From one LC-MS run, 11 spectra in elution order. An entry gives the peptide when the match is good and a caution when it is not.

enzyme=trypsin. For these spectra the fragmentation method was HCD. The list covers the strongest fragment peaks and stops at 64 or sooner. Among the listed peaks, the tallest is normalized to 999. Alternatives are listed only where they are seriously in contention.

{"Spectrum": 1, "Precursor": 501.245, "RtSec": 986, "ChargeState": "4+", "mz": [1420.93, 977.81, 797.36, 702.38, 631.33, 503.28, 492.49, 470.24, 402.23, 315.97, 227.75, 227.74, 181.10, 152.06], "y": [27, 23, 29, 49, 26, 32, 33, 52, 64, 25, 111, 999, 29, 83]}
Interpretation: AAQQAASSSGQGQQAQTPTGK
Estimated confidence: very likely, 90%
Other candidates: none
Fragment annotation:
m/z 402.23: y4
m/z 470.24: b5
m/z 503.28: y5
m/z 631.33: y6
m/z 702.38: y7

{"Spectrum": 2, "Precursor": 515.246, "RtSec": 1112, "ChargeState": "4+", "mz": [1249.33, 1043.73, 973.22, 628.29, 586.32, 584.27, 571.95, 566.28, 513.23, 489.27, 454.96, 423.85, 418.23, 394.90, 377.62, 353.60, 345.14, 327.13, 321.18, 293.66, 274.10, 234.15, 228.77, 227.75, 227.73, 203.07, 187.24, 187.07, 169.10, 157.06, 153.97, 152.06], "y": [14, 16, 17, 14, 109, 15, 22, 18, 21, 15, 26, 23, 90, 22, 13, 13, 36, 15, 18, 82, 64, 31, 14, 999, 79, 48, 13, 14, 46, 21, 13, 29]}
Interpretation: SDAAPAASDSKPSSAEPAPSSK
Estimated confidence: very likely, 90%
Other candidates: none
Fragment annotation:
m/z 203.07: b2
m/z 234.15: y2
m/z 274.10: b3
m/z 293.66: y6^2
m/z 321.18: y3
m/z 327.13: b4-18
m/z 345.14: b4
m/z 418.23: y4
m/z 489.27: y5
m/z 513.23: b6
m/z 571.95: y18^3
m/z 584.27: b7
m/z 586.32: y6

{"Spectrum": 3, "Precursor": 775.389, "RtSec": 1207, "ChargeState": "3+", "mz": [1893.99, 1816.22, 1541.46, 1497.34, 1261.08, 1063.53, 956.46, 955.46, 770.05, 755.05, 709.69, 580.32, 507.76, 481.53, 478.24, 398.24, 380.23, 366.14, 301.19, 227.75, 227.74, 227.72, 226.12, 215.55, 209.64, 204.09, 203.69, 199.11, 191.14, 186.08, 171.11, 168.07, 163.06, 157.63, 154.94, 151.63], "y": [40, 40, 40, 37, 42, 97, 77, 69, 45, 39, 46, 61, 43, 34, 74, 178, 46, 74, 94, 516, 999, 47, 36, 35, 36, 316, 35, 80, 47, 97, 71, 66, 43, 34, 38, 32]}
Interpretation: TPPQRPAPQGGPGQPQGM[Oxidation]QPPGK
Estimated confidence: toss-up, 60%
Other candidates: none
Fragment annotation:
m/z 171.11: a2
m/z 199.11: b2
m/z 301.19: y3
m/z 380.23: y4-18
m/z 398.24: y4
m/z 478.24: y9^2
m/z 580.32: b5
m/z 955.46: y9
m/z 956.46: y9 isotope
m/z 1063.53: y21^2

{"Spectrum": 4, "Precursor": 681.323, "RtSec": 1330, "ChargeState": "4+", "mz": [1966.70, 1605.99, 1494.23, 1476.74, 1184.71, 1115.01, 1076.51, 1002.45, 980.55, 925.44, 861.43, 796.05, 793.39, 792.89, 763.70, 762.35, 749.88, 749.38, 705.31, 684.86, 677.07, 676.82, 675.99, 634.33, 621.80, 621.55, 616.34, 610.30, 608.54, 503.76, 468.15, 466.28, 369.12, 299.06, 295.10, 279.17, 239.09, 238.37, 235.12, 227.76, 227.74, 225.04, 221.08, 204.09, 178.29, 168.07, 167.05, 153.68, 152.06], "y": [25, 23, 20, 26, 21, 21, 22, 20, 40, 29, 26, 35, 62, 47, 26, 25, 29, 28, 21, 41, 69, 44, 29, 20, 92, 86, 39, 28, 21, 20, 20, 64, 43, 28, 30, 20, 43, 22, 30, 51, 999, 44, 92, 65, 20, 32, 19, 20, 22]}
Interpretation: [Gln->pyro-Glu]-QQPPHSSQQHSETQGPEFSRPPPR
Estimated confidence: very likely, 90%
Other candidates: none
Fragment annotation:
m/z 466.28: y4
m/z 621.55: y22^4
m/z 621.80: y22^4 isotope
m/z 634.33: y11^2
m/z 676.82: p-18^4
m/z 677.07: p-17^4
m/z 684.86: y12^2
m/z 749.38: y13^2
m/z 749.88: y13^2 isotope
m/z 763.70: y20^3
m/z 792.89: y14^2
m/z 793.39: y14^2 isotope
m/z 796.05: y21^3
m/z 861.43: y15^2
m/z 925.44: y16^2
m/z 1076.51: y19^2

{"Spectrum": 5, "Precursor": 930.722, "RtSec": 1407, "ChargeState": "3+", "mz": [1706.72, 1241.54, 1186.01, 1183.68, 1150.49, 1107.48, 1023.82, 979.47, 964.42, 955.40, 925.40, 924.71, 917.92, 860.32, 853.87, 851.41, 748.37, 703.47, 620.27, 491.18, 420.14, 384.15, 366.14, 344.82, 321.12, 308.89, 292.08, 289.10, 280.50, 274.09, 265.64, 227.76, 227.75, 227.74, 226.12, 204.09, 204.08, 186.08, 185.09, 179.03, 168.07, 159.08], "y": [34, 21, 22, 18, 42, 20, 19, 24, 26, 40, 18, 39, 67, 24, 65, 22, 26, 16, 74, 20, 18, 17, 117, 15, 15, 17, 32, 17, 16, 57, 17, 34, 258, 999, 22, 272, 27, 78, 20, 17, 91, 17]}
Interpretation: MC[Carbamidomethyl]QASGTQGYPC[Carbamidomethyl]EGTGEEVKPC[Carbamidomethyl]SEK
Estimated confidence: very likely, 90%
Other candidates: none
Fragment annotation:
m/z 292.08: b2
m/z 420.14: b3
m/z 491.18: b4
m/z 620.27: y5
m/z 748.37: y6
m/z 853.87: y15^2
m/z 924.71: p-18^3
m/z 955.40: y17-17^2
m/z 1150.49: y21^2
m/z 1186.01: y22^2
m/z 1241.54: y23-17^2
m/z 1706.72: y15

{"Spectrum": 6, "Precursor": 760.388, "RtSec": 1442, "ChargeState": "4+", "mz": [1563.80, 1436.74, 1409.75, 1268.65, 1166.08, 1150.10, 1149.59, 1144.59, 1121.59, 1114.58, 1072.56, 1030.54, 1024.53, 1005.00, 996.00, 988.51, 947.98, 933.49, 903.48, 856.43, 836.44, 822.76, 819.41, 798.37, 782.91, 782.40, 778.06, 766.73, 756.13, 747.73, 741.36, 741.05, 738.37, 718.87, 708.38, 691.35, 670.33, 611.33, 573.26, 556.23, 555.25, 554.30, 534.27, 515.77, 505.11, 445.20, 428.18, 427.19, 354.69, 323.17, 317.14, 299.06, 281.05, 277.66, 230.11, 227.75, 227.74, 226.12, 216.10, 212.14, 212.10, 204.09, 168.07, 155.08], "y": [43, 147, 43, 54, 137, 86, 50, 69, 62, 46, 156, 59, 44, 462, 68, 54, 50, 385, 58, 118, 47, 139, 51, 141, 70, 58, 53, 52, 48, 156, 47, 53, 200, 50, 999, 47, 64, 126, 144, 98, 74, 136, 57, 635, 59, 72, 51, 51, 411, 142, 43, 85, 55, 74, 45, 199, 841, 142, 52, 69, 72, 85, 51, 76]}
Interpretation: QTSQQPAGPPAQQRPPPQGGPPQPGPGPQR
Estimated confidence: near certain, 99%
Other candidates: none
Fragment annotation:
m/z 155.08: int(GP)
m/z 212.10: b2-18
m/z 216.10: int(SQ)
m/z 226.12: int(QP)
m/z 230.11: b2
m/z 277.66: y5^2
m/z 317.14: b3
m/z 323.17: int(PPQ)
m/z 354.69: y7^2
m/z 427.19: b4-18
m/z 428.18: b4-17
m/z 445.20: b4
m/z 515.77: y10^2
m/z 534.27: int(PPPQGG)
m/z 554.30: y5
m/z 555.25: b5-18
m/z 556.23: b5-17
m/z 573.26: b5
m/z 611.33: y6
m/z 691.35: y7-17
m/z 708.38: y7
m/z 738.37: b14^2
m/z 741.36: b7
m/z 747.73: y22^3
m/z 756.13: p-17^4
m/z 766.73: y23^3
m/z 782.40: y16^2
m/z 782.91: y16^2 isotope
m/z 798.37: b8
m/z 819.41: y8-17
m/z 822.76: y25^3
m/z 836.44: y8
m/z 933.49: y9
m/z 947.98: b18^2
m/z 988.51: y19^2
m/z 996.00: b20-18^2
m/z 1005.00: b20^2
m/z 1030.54: y10
m/z 1072.56: y21^2
m/z 1144.59: y12
m/z 1149.59: y23^2
m/z 1150.10: y23^2 isotope
m/z 1166.08: b23^2
m/z 1563.80: y16

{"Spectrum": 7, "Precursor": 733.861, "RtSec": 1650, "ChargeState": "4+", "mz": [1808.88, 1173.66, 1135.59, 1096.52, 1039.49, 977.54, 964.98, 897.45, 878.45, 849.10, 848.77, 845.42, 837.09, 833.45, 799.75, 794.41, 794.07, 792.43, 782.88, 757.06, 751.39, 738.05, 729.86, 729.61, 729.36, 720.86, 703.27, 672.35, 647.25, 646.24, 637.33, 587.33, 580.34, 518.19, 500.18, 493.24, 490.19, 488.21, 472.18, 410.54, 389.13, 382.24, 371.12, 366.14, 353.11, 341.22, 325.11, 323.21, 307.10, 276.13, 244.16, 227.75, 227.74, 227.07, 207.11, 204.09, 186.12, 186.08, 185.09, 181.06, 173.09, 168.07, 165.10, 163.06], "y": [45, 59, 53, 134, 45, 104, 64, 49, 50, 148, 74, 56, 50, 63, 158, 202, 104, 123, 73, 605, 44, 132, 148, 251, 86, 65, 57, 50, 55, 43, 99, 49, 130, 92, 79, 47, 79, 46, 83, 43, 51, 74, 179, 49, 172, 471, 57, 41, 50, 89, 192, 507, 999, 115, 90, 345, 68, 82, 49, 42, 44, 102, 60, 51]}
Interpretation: EDGSFQGPTGNQHIYQPVGKPDPAAPPK
Estimated confidence: very likely, 90%
Other candidates: none
Fragment annotation:
m/z 227.07: b2-18
m/z 244.16: y2
m/z 323.21: y3-18
m/z 341.22: y3
m/z 371.12: b4-18
m/z 382.24: int(PVGK)
m/z 389.13: b4
m/z 518.19: b5-18
m/z 580.34: y6
m/z 587.33: y12^2
m/z 646.24: b6-18
m/z 703.27: b7-18
m/z 729.36: p-18^4
m/z 729.61: p-17^4
m/z 729.86: p-17^4 isotope
m/z 738.05: y21^3
m/z 757.06: y22^3
m/z 792.43: y8
m/z 799.75: y23^3
m/z 848.77: y24^3
m/z 849.10: y24^3 isotope
m/z 977.54: y10
m/z 1173.66: y12

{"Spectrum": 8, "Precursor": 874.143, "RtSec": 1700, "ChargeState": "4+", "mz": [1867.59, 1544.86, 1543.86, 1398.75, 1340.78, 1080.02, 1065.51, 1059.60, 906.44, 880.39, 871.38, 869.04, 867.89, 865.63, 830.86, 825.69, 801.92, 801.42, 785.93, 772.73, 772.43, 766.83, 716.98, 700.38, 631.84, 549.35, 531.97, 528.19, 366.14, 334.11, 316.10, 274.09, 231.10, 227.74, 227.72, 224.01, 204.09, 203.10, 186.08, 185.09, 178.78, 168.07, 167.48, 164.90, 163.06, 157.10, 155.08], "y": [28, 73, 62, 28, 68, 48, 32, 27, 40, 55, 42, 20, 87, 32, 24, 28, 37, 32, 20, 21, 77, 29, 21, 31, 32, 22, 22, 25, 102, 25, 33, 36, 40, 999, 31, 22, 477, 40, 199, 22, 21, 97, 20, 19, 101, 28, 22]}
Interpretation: TETAPETHAYDSQTQVPAMQADSQGAQQM[Oxidation]LDK
Estimated confidence: toss-up, 60%
Other candidates: none
Fragment annotation:
m/z 203.10: a2
m/z 231.10: b2
m/z 766.83: b14^2
m/z 830.86: b15^2
m/z 867.89: y16^2
m/z 871.38: b16-18^2
m/z 880.39: b16^2
m/z 906.44: y8

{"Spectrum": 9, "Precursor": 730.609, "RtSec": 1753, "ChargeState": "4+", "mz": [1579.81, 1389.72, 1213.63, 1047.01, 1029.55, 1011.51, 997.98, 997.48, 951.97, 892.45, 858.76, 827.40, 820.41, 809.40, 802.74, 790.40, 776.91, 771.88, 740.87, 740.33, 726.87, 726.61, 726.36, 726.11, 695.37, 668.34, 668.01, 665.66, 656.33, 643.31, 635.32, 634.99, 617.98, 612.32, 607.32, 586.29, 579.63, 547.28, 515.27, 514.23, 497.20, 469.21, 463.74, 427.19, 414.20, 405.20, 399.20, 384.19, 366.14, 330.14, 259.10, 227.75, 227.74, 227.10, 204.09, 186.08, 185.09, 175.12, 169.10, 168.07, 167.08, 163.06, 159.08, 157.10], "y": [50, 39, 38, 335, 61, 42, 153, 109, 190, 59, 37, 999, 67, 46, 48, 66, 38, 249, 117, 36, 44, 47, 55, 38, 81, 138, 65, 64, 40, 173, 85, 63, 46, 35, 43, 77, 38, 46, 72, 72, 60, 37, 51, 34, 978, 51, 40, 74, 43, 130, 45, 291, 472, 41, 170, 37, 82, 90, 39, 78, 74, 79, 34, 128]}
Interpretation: ASGNPSPPALGEGPRPGPPPC[Carbamidomethyl]VPSGGGAPER
Estimated confidence: very likely, 90%
Other candidates: none
Fragment annotation:
m/z 157.10: int(PS-28)
m/z 159.08: b2
m/z 167.08: int(PS-18)
m/z 169.10: int(PA)
m/z 175.12: y1
m/z 185.09: int(PS)
m/z 227.10: int(PE)
m/z 259.10: int(SGN)
m/z 330.14: b4
m/z 384.19: y3-17
m/z 399.20: a5
m/z 405.20: y9-18^2
m/z 414.20: y9^2
m/z 427.19: b5
m/z 463.74: y10^2
m/z 497.20: b6-17
m/z 514.23: b6
m/z 586.29: y6
m/z 643.31: y7
m/z 726.11: p-18^4
m/z 726.36: p-17^4
m/z 726.61: p-17^4 isotope
m/z 771.88: b17^2
m/z 802.74: y25^3
m/z 809.40: y9-18
m/z 820.41: b18^2
m/z 827.40: y9
m/z 892.45: b10
m/z 997.48: b21^2
m/z 997.98: b21^2 isotope
m/z 1047.01: b22^2

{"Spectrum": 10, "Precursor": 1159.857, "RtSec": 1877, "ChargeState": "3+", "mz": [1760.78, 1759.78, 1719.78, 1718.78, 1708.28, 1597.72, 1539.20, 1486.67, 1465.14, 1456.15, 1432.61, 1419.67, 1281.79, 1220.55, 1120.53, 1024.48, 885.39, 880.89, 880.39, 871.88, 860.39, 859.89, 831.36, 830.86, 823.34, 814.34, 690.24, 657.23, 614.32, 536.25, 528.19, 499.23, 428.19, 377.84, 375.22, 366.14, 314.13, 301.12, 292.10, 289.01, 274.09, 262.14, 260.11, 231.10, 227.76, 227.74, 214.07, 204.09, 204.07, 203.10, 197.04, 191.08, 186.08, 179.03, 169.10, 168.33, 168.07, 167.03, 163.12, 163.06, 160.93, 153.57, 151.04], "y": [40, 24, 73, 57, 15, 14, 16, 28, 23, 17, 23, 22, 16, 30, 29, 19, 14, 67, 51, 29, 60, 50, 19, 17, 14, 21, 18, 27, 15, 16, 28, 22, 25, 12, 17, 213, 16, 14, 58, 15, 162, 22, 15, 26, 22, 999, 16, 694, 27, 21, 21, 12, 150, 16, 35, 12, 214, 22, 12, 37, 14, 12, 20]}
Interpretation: TETAPETHAYDSQTQVPAMQADSQGAQQMLDK
Estimated confidence: very likely, 90%
Other candidates: none
Fragment annotation:
m/z 203.10: a2
m/z 231.10: b2
m/z 262.14: y2
m/z 314.13: b3-18
m/z 375.22: y3
m/z 830.86: b15^2
m/z 859.89: y16^2
m/z 860.39: y16^2 isotope
m/z 871.88: b16-17^2
m/z 880.39: b16^2
m/z 880.89: b16^2 isotope
m/z 1220.55: y11
m/z 1419.67: y13
m/z 1486.67: b28^2
m/z 1718.78: y16
m/z 1719.78: y16 isotope
m/z 1759.78: b16
m/z 1760.78: b16 isotope

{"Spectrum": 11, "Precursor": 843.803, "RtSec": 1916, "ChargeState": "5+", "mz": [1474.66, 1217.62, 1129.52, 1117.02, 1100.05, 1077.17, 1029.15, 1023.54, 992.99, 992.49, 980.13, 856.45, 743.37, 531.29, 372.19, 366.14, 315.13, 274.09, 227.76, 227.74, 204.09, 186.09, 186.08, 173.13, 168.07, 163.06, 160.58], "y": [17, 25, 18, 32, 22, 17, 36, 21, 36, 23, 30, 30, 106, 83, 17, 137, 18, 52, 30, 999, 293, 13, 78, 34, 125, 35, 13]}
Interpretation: TVAQVHPTPGTQPQGQEESC[Carbamidomethyl]VPASQETSLGQEIPDPASTR
Estimated confidence: toss-up, 60%
Other candidates: none
Fragment annotation:
m/z 173.13: a2
m/z 372.19: y7^2
m/z 531.29: y5
m/z 743.37: y7
m/z 856.45: y8
m/z 992.49: y19^2
m/z 992.99: y19^2 isotope
m/z 1217.62: b12